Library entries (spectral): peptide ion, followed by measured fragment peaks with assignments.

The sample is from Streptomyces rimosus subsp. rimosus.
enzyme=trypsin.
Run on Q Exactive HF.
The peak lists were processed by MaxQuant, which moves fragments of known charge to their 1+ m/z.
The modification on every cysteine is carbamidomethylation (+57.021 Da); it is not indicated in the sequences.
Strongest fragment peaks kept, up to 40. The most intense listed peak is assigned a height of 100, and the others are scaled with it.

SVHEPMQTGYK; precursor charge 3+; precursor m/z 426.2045
101.072	12	imm Q
104.053	9	imm M
110.072	14	imm H
115.087	5	?
129.103	31	y1-H2O
130.087	9	y1-NH3
131.118	12	?
136.076	16	imm Y
147.113	18	y1
159.113	7	a2
175.119	7	?
186.124	15	?
221.128	10	?
225.124	5	?
232.141	4	?
242.150	8	?
267.109	7	?
299.220	3	?
310.178	5	y2
324.168	5	b3
326.230	4	?
327.215	15	?
346.150	5	?
360.688	5	?
367.198	6	y3
370.210	4	?
398.288	100	?
447.258	9	?
453.209	10	b4
468.246	11	y4
491.227	5	?
501.244	5	?
550.263	12	b5
579.280	12	y5-NH3
602.281	9	?
605.306	14	?
610.321	29	?
721.353	11	?
736.373	4	?
738.377	7	?
Assignment confidence: 0.99